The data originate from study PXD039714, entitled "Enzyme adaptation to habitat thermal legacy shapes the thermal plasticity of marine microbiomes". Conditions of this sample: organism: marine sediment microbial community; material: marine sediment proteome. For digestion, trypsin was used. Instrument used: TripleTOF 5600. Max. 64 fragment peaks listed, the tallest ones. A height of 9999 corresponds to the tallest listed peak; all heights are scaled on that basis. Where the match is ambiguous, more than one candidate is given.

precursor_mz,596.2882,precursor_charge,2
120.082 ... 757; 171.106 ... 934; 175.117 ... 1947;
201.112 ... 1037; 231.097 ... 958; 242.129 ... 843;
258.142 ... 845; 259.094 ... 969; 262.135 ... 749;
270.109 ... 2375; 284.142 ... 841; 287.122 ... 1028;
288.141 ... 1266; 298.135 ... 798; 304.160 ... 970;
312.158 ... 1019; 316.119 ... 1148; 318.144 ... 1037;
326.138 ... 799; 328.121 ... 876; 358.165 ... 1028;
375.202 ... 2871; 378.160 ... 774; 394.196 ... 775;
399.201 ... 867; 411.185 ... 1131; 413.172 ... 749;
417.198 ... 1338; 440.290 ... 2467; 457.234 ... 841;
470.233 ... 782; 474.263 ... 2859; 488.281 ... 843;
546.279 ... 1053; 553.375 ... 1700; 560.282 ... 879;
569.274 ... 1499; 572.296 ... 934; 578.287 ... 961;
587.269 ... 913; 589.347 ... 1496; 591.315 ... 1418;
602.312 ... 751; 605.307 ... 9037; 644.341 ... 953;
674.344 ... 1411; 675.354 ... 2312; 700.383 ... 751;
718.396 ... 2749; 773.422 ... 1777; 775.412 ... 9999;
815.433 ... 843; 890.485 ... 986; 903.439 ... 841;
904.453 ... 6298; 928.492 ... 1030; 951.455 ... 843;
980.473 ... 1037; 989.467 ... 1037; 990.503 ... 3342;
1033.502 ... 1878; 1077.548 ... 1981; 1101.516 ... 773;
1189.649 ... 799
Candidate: ASEEGIMVAER, probability 99%
Modified residues: none | Monoisotopic mass: 1190.5601 Da | Explained intensity: 46% | Cleavages seen: 9 of 10 | Order taken from the database: A1-S2
Identified fragments: 775.412 -> y7; 605.307 -> y5; 904.453 -> y8; 375.202 -> y3; 474.263 -> y4; 718.396 -> y6; 270.109 -> b3-H2O; 175.117 -> y1; 1033.502 -> y9; 358.165 -> y3-NH3; 304.160 -> y2; 259.094 -> internal-EE; 231.097 -> internal-EE-CO; 587.269 -> b6; 457.234 -> y4-NH3; 700.383 -> y6-H2O